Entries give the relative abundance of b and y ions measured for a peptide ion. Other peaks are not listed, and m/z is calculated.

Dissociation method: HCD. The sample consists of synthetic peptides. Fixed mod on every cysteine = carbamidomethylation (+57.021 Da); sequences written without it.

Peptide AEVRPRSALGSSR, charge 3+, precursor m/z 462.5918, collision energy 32
    175.1190; 321 "y1"
    201.0870; 428 "b2"
    260.1479; 71 "y5²⁺"
    262.1510; 71 "y2"
    349.1830; 71 "y3"
    355.2088; 285 "b6²⁺"
    398.7249; 71 "b7²⁺"
    406.2045; 713 "y4"
    434.2434; 71 "b8²⁺"
    456.2565; 107 "b4"
    465.7594; 999 "y9²⁺"
    490.7854; 71 "b9²⁺"
    519.2885; 464 "y5"
    562.8122; 214 "b11²⁺"
    590.3256; 178 "y6"
    593.3442; 71 "y11²⁺"
    606.3282; 250 "b12²⁺"
    677.3577; 250 "y7"

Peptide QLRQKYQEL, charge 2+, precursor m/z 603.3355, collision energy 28
    132.1019; 186 "y1"
    242.1499; 93 "b2"
    261.1445; 70 "y2"
    389.2031; 163 "y3"
    398.2510; 139 "b3"
    409.2376; 116 "b6²⁺"
    473.2669; 604 "b7²⁺"
    526.3096; 302 "b4"
    537.7881; 999 "b8²⁺"
    654.4045; 558 "b5"
    817.4679; 627 "b6"
    945.5265; 325 "b7"
    964.5211; 139 "y7"

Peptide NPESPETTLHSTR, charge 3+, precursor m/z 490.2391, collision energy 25
    212.1030; 136 "b2"
    250.6324; 85 "y4²⁺"
    307.1745; 34 "y5²⁺"
    341.1456; 85 "b3"
    357.6983; 51 "y6²⁺"
    363.1987; 102 "y3"
    408.2221; 119 "y7²⁺"
    428.1776; 51 "b4"
    472.7434; 119 "y8²⁺"
    500.2576; 169 "y4"
    521.2698; 999 "y9²⁺"
    564.7858; 728 "y10²⁺"
    613.3416; 51 "y5"
    629.3071; 305 "y11²⁺"
    677.8335; 119 "y12²⁺"
    714.3893; 34 "y6"
    815.4370; 51 "y7"
    944.4796; 17 "y8"
    1041.5323; 17 "y9"

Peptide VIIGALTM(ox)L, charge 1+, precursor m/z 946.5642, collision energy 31
    213.1598; 270 "b2"
    279.1373; 460 "y2"
    380.1850; 659 "y3"
    383.2653; 190 "b4"
    454.3024; 999 "b5"
    493.2690; 210 "y4"
    567.3865; 190 "b6"
    621.3276; 130 "y6"
    734.4117; 190 "y7"

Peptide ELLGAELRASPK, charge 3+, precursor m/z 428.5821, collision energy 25
    243.1339; 30 "b2"
    244.1656; 30 "y2"
    336.2136; 30 "y6²⁺"
    400.7349; 60 "y7²⁺"
    436.2534; 100 "y8²⁺"
    464.7642; 999 "y9²⁺"
    521.3062; 450 "y10²⁺"
    577.8482; 20 "y11²⁺"
    671.4199; 10 "y6"
    800.4625; 20 "y7"
    928.5211; 10 "y9"

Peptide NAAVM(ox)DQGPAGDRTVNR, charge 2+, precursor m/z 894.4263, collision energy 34
    175.1190; 190 "y1"
    186.0873; 160 "b2"
    257.1244; 290 "b3"
    289.1619; 40 "y2"
    356.1928; 60 "b4"
    388.2303; 30 "y3"
    489.2780; 130 "y4"
    493.2623; 30 "y9²⁺"
    521.7731; 70 "y10²⁺"
    585.8024; 999 "y11²⁺"
    643.3158; 40 "y12²⁺"
    645.3791; 130 "y5"
    837.4048; 30 "y16²⁺"
    985.5174; 30 "y9"

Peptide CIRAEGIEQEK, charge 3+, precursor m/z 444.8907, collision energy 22
    147.1128; 90 "y1"
    215.6152; 60 "b3²⁺"
    251.1337; 40 "b4²⁺"
    267.1319; 40 "y4²⁺"
    274.1220; 50 "b2"
    276.1554; 70 "y2"
    315.6550; 310 "b5²⁺"
    323.6740; 100 "y5²⁺"
    344.1658; 160 "b6²⁺"
    352.1847; 90 "y6²⁺"
    400.7078; 80 "b7²⁺"
    404.2140; 110 "y3"
    430.2231; 50 "b3"
    465.2291; 70 "b8²⁺"
    501.2602; 50 "b4"
    529.2584; 30 "b9²⁺"
    530.2751; 749 "y9²⁺"
    533.2566; 999 "y4"
    586.8171; 250 "y10²⁺"
    593.7797; 20 "b10²⁺"
    630.3028; 150 "b5"
    646.3406; 100 "y5"
    687.3243; 639 "b6"
    703.3621; 360 "y6"
    800.4083; 130 "b7"
    929.4509; 40 "b8"